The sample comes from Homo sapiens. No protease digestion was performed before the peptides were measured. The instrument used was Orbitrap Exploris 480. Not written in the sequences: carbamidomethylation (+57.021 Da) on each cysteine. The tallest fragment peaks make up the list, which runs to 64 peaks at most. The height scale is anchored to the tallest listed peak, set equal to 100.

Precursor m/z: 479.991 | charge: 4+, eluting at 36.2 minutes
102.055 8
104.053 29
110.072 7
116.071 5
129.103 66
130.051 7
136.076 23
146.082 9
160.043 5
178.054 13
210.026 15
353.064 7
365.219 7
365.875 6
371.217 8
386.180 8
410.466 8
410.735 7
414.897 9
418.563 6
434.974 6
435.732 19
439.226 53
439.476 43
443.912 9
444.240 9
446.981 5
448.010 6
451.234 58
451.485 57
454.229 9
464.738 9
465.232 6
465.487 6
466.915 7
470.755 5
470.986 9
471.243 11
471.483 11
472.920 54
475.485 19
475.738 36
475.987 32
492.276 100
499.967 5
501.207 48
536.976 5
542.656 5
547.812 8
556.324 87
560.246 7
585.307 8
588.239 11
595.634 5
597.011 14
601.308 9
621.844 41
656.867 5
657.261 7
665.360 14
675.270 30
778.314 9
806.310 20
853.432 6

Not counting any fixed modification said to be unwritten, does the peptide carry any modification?
None.

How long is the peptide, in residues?
Its length is 16 residues.

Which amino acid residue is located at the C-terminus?
Tyrosine, written Y.

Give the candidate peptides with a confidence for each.
DNRDSSMKLSFRARAY
How sure: almost certain, 99%

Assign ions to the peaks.
492.276 y8(2+)
556.324 y9(2+)
451.234 y15(4+)
451.485 y15(4+) isotope
472.920 y12(3+)
501.207 b4
621.844 y10(2+)
475.738 prec-17(4+)
475.987 prec-17(4+) isotope
675.270 b6
104.053 immonium M
136.076 immonium Y
806.310 b7
475.485 prec-18(4+)
435.732 y7(2+)
665.360 y11(2+)
588.239 b5
601.308 y15(3+)
443.912 y11(3+)
414.897 y10(3+)
778.314 a7
371.217 y9(3+)
547.812 y9-17(2+)
386.180 b3
657.261 b6-18
560.246 a5
853.432 y7-17